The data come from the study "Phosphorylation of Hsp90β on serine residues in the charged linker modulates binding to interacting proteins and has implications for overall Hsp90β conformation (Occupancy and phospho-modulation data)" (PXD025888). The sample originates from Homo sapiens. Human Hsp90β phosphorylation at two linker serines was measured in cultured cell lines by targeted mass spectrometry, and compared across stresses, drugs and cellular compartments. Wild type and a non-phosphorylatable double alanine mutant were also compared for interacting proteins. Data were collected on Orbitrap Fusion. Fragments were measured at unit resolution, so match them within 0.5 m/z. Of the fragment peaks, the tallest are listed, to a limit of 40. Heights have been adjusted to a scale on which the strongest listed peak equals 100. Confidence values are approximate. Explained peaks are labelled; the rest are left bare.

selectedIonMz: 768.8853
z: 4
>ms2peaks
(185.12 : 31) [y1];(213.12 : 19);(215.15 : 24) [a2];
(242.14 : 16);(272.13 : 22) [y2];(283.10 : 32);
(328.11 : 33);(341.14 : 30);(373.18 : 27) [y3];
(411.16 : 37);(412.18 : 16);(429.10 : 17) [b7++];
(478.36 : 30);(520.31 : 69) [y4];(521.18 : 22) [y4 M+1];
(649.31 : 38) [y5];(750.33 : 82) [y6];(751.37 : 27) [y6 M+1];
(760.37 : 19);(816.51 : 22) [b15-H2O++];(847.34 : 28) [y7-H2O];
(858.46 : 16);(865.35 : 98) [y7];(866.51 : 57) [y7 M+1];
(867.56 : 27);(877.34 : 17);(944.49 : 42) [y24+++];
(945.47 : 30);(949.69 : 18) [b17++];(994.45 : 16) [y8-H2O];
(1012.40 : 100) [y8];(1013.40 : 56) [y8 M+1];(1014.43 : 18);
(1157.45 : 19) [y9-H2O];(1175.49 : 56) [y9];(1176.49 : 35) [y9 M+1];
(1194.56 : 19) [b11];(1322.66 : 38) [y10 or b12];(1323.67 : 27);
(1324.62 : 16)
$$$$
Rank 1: EIK(+8.01)PPFK(+8.01)PAVAQPDDTFYFDTEFTSR(+10.01)
Reliability: near certain, 99%
Competing matches: nothing close
Theoretical neutral mass: 3071.5127 Da
Error: -0.2 ppm
Organism: Homo sapiens
Measured neutral mass: 3071.512 Da
Residues the ladder does not order: E1-I2, K3-K7, P8-A11, Q12-F17